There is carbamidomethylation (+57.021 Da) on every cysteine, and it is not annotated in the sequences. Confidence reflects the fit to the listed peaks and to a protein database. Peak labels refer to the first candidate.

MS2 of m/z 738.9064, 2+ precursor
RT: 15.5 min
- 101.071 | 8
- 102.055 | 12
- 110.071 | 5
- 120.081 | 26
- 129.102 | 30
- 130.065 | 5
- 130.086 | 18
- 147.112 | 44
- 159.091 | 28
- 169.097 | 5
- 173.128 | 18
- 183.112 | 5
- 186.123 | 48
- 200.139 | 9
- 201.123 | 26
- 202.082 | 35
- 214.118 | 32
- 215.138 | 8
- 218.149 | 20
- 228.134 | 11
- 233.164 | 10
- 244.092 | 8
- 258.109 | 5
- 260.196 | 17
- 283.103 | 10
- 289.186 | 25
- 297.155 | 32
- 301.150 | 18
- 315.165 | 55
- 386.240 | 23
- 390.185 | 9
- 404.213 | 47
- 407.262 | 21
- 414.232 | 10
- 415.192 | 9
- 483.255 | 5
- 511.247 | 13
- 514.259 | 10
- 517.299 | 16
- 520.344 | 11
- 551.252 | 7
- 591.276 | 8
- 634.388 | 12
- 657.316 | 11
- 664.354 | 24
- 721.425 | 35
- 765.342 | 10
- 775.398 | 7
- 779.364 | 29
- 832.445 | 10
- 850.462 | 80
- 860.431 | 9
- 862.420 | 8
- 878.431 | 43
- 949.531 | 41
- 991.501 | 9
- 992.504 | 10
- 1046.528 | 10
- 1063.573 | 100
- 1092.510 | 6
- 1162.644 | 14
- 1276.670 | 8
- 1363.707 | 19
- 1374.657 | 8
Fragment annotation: 147.112: y1 +K | 260.196: y2 +I | 407.262: y3 +F | 520.344: y4 +L | 634.388: y5 +N | 721.425: y6 +S | 850.462: y7 +E | 949.531: y8 +V | 1063.573: y9 +N | 1162.644: y10 +V | 1276.670: y11 +N | 1363.707: y12 +S | 201.123: b2 +IS | 315.165: b3 +N | 414.232: b4 +V | 129.102: y1-H2O | 130.086: y1-NH3 | 832.445: y7-H2O | 183.112: b2-H2O | 297.155: b3-H2O | 511.247: b5-NH3 | 173.128: a2 | 386.240: a4 | 186.123: internal NV-CO | 200.139: internal NL-CO | 202.082: internal SN | 214.118: internal NV | 228.134: internal NL | 301.150: internal SNV | 415.192: internal SNVN | 102.055: Imm-E | 120.081: Imm-F
Rank 1: ISNVNVESNLFIK, 99%
Modifications: none | Formula: C66H109N17O21 | Backbone bonds with an ion: 12 of 12 | From protein: Acyltransferase 3 domain-containing protein (DDB_G0272769, Q86L41) | Neutral mass: 1475.798 Da
Likely co-fragmented peptide: LGEHNIDVLEGNEQFINAAK (3+), giving 218.149: y2 | 289.186: y3 | 551.252: b5 | 779.364: b7 | 878.431: b8

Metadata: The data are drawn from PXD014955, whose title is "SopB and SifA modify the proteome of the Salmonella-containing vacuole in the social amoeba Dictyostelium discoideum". The study covers Dictyostelium discoideum and Salmonella enterica subsp. enterica serovar Typhimurium str. 14028S. The study asks how the Salmonella Typhimurium effectors SopB and SifA remodel the Salmonella-containing vacuole in the amoeba Dictyostelium discoideum. Fractions enriched in the vacuoles were isolated from amoebae infected with wild-type, sopB or sifA bacteria and analysed by gel-fractionated shotgun proteomics. Experimental condition: fraction: gel slice 1. Proteolytic enzyme: trypsin. Recorded with HCD fragmentation (instrument: Q Exactive).